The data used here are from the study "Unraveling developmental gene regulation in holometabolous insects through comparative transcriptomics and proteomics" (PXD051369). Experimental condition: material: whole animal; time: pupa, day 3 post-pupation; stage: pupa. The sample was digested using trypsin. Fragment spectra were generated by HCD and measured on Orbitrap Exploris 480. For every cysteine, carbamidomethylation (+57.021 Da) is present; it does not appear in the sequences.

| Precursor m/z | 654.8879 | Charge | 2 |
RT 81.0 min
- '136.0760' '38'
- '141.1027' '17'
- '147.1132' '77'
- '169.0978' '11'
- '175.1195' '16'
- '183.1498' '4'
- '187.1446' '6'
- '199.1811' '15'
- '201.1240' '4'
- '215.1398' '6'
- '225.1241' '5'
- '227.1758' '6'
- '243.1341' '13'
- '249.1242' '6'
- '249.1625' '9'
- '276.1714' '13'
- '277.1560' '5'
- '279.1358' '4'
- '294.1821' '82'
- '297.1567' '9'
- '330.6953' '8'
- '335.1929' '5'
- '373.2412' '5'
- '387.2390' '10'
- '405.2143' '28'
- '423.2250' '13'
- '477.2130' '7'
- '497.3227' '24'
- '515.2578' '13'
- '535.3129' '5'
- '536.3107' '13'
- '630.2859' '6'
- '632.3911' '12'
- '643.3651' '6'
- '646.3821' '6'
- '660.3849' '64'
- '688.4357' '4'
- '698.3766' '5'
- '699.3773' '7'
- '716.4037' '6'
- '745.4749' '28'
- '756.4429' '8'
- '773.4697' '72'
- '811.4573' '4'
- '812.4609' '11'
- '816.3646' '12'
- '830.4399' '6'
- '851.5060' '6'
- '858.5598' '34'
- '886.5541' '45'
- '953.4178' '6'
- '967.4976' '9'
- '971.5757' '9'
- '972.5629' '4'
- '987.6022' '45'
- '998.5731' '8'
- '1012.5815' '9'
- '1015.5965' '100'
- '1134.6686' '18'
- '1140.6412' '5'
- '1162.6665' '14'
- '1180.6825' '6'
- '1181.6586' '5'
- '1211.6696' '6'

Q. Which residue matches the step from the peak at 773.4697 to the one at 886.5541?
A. With a residue mass of 113.0841, leucine or isoleucine (L/I) matches the gap of 113.0844.

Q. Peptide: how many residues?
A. Number of residues: 10.

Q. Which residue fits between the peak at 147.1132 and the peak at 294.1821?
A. For a gap of 147.0689, the match is phenylalanine (F), with residue mass 147.0684.

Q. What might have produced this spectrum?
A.
  RIVQYIIEFK (confidence 99%)

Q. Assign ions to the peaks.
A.
1015.5965 → b8
294.1821 → y2
147.1132 → y1
773.4697 → b6
660.3849 → b5
987.6022 → a8
886.5541 → b7
136.0760 → imm(Y)
858.5598 → a7
405.2143 → y3-H2O
745.4749 → a6
497.3227 → b4
1134.6686 → y9-H2O
199.1811 → internal-II-CO
1162.6665 → b9
536.3107 → y4
243.1341 → internal-IE
423.2250 → y3
276.1714 → y2-H2O
632.3911 → a5
812.4609 → y6
387.2390 → b6^2+
330.6953 → b5^2+
756.4429 → b6-NH3
998.5731 → b8-NH3
215.1398 → internal-IE-CO
643.3651 → b5-NH3
227.1758 → internal-II
646.3821 → parent-NH3^2+
277.1560 → y2-NH3
225.1241 → internal-IE-H2O

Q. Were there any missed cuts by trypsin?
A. 1 skipped, after R1.

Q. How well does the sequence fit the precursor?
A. Calculated m/z 654.8874 implies an error of +0.8 ppm.